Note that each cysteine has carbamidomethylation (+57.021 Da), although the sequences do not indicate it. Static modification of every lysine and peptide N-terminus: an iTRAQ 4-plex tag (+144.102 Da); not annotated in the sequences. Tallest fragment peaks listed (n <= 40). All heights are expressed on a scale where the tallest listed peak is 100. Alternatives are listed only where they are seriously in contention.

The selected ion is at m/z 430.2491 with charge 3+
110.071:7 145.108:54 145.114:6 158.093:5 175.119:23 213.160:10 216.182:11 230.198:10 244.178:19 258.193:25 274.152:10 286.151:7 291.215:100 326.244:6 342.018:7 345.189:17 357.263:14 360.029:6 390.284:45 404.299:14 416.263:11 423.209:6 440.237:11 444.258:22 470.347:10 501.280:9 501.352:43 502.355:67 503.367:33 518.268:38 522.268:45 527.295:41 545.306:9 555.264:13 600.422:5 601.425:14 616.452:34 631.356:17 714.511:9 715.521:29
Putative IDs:
1. EAVTILSQQR [99%]
PTMs: only the fixed ones | Elemental formula: C52[13C]3H97N16[15N]O18 | Error: -1.1 ppm | Explained intensity: 30% | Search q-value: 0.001 | From protein: Golgi-associated PDZ and coiled-coil motif-containing protein (Gopc, Q8BH60) | Precursor neutral mass: 1287.725 Da | Stretches of unproven order: S7-Q9
Ion assignments:
145.108,whole tag
158.093,y1-NH3
175.119,y1
274.152,b1
286.151,y2-NH3
345.189,b2
416.263,a3
444.258,b3
518.268,y4
527.295,b4-H2O
545.306,b4
631.356,y5

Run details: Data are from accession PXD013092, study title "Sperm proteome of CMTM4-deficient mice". The origin of the sample is Mus musculus. Recorded for this sample: material: sperm; itraq mix: Cmtm4 knockout and wild type. The proteins had been digested by trypsin. MS used: Q Exactive.